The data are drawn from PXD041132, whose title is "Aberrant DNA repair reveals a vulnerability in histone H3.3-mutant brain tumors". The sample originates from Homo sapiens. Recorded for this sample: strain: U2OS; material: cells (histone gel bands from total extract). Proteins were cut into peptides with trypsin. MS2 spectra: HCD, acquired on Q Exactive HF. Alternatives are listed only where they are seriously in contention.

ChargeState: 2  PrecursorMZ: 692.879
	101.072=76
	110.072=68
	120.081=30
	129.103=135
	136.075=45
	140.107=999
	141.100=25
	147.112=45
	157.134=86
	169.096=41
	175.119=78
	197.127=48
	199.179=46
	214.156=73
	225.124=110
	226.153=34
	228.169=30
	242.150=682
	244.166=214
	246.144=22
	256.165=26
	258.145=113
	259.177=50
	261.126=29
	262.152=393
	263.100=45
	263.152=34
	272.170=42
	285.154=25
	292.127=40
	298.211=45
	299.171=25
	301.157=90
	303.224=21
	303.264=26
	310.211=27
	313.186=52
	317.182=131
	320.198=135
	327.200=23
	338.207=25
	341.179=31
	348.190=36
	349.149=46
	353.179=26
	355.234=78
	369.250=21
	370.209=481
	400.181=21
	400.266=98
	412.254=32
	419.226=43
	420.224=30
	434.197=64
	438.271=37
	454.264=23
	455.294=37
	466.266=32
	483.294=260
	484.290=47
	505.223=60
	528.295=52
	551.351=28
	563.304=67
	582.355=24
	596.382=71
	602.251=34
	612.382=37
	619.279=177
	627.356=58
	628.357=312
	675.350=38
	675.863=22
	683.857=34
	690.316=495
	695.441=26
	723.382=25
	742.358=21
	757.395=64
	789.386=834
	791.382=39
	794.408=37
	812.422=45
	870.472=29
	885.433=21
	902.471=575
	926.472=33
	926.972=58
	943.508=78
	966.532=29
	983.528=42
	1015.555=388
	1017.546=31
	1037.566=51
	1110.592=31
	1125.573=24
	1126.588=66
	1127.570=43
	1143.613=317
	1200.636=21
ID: GK(+56.03)QLIVANAGDSR (0.90)
Theoretical neutral mass: 1383.7470 Da; Share of listed intensity explained: 54%; Bonds covered: 9 of 12; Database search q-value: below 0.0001; Source protein: Protein phosphatase 1G (PPM1G, O15355); Protein positions: 338-350; Protein's organism: Homo sapiens; Neutral mass: 1383.743 Da
Matched peaks: imm. Q = 101.072; y1 = 175.119; a2 = 214.156; b2-17 = 225.124; b2 = 242.150; y2 = 262.152; int VAN = 285.154; int K(+56.03)Q = 313.186; b3-17 = 353.179; int QLI = 355.234; b3 = 370.209; y4 = 434.197; b4-17 = 466.266; b4 = 483.294; y11-18^2 = 563.304; b5 = 596.382; y6-17 = 602.251; y6 = 619.279; y7 = 690.316; b6 = 695.441; y8 = 789.386; y9 = 902.471; y10 = 1015.555; y11-17 = 1126.588; y11 = 1143.613